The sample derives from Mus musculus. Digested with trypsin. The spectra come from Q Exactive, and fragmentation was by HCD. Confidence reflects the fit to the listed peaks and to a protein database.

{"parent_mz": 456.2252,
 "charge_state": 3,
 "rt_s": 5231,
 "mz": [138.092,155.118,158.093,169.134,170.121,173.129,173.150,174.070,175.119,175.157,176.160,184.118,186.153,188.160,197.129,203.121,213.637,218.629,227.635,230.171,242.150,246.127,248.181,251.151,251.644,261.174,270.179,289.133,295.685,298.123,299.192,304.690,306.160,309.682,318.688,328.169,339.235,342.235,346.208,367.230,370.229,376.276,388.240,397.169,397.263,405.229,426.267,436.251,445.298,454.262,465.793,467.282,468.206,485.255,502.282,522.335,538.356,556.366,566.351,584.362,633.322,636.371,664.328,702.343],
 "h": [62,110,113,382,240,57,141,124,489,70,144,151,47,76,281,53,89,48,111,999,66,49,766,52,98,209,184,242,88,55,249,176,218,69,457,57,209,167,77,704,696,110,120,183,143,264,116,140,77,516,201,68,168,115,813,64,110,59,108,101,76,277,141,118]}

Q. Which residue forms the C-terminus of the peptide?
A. Arginine (R).

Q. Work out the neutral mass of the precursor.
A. The m/z less the proton mass (1.00728), all multiplied by 3, is 1365.654 Da.

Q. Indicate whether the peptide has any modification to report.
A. Modified: yes (a TMT 6/10/11-plex tag on the N-terminus and phosphorylation on S4).

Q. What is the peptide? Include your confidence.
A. [TMT6plex]-HSIS[Phospho]MPVMR
ID confidence: 0.98
Alternative assignments: none close

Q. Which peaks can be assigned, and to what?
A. 158.09 (y1-NH3), 169.13 (PV-CO internal), 175.12 (y1), 184.12 (b1++), 197.13 (PV internal), 218.63 (b2-H2O++), 227.64 (b2++), 230.17 (cleaved tag), 251.64 (y4++), 289.13 (y2-NH3), 306.16 (y2), 318.69 (b4-H3PO4++), 328.17 (MPV internal), 339.24 (a1), 367.23 (b1), 405.23 (y3), 426.27 (a2), 436.25 (b2-H2O), 454.26 (b2), 485.26 (y4-NH3), 502.28 (y4), 633.32 (y5), 636.37 (b4-H3PO4), 702.34 (y6-H3PO4)